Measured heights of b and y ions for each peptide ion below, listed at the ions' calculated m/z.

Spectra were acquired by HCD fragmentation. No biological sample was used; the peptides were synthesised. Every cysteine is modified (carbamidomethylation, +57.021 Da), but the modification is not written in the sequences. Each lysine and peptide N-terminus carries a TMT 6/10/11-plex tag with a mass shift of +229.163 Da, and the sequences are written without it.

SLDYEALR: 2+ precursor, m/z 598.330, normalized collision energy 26
175.119 [41] [y1]
317.202 [4] [b1]
359.240 [46] [y3]
430.286 [5] [b2]
545.313 [100] [b3]
651.346 [96] [y5]
708.377 [5] [b4]
837.419 [55] [b5]
879.457 [4] [y7]
908.456 [35] [b6]
1021.540 [37] [b7]

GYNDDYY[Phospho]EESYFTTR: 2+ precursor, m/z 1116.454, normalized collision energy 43
175.119 [71] [y1]
276.167 [26] [y2]
287.192 [69] [b1]
377.214 [22] [y3]
450.255 [29] [b2]
524.283 [17] [y4]
564.298 [21] [b3]
679.325 [50] [b4]
687.346 [14] [y5]
774.378 [31] [y6]
794.352 [100] [b5]
903.421 [19] [y7]
957.415 [45] [b6]
1200.445 [10] [b7]
1329.487 [4] [b8]
1438.556 [9] [y10]
1458.530 [4] [b9]
1553.583 [4] [y11]

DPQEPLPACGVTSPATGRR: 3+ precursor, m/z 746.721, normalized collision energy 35
175.119 [23] [y1]
329.193 [8] [y6^2]
331.220 [1] [y2]
345.197 [63] [b1]
372.709 [6] [y7^2]
388.242 [1] [y3]
423.233 [6] [y8^2]
442.250 [4] [b2]
472.767 [2] [y9^2]
489.289 [2] [y4]
501.278 [6] [y10^2]
560.326 [1] [y5]
570.308 [26] [b3]
581.293 [7] [y11^2]
616.812 [2] [y12^2]
657.379 [10] [y6]
665.338 [47] [y13^2]
699.351 [94] [b4]
721.880 [2] [y14^2]
744.411 [7] [y7]
770.407 [37] [y15^2]
796.404 [13] [b5]
834.928 [5] [y16^2]
845.459 [16] [y8]
898.957 [3] [y17^2]
909.488 [68] [b6]
944.527 [2] [y9]
947.484 [100] [y18^2]
1001.549 [9] [y10]
1032.523 [7] [b18^2]
1077.578 [7] [b8]
1161.579 [6] [y11]
1232.616 [4] [y12]
1237.608 [2] [b9]
1294.630 [6] [b10]
1329.669 [13] [y13]
1393.698 [1] [b11]
1539.806 [2] [y15]

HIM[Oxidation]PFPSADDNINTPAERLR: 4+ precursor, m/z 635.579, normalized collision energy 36
175.119 [12] [y1]
184.118 [1] [b1^2]
240.660 [10] [b2^2]
288.203 [3] [y2]
314.178 [51] [b3^2]
362.704 [5] [b4^2]
367.229 [34] [b1]
421.746 [2] [y7^2]
436.239 [2] [b5^2]
444.304 [3] [y3]
478.767 [2] [y8^2]
480.313 [31] [b2]
535.309 [2] [y9^2]
556.948 [4] [y15^3]
592.331 [31] [y10^2]
627.349 [50] [b3]
649.844 [20] [y11^2]
707.358 [5] [y12^2]
724.401 [9] [b4]
741.437 [5] [y6]
742.876 [8] [y13^2]
786.392 [19] [y14^2]
834.919 [100] [y15^2]
842.484 [2] [y7]
871.470 [3] [b5]
908.453 [4] [y16^2]
948.462 [2] [b15^2]
956.527 [3] [y8]
956.979 [10] [y17^2]
1183.654 [2] [y10]

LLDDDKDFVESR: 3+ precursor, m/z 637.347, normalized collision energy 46
175.119 [55] [y1]
262.151 [100] [y2]
319.169 [2] [y5^2]
343.254 [46] [b1]
391.194 [9] [y3]
456.338 [15] [b2]
490.262 [7] [y4]
555.311 [6] [y7^2]
571.365 [25] [b3]
579.842 [5] [b6^2]
612.825 [3] [y8^2]
670.338 [2] [y9^2]
686.392 [16] [b4]
710.890 [3] [b8^2]
752.357 [5] [y6]
784.394 [1] [y11^2]
801.419 [16] [b5]

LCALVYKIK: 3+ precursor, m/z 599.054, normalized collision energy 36
343.254 [57] [b1]
376.276 [70] [y1]
423.812 [20] [y3^2]
489.360 [47] [y2]
503.285 [31] [b2]
505.344 [33] [y4^2]
554.878 [38] [y5^2]
574.322 [32] [b3]
611.420 [29] [y6^2]
646.939 [26] [y7^2]
653.901 [49] [b7^2]
687.406 [50] [b4]
710.444 [27] [b8^2]
726.954 [100] [y8^2]
786.474 [45] [b5]
846.618 [18] [y3]
949.538 [13] [b6]
1009.681 [43] [y4]
1108.749 [18] [y5]
1221.833 [7] [y6]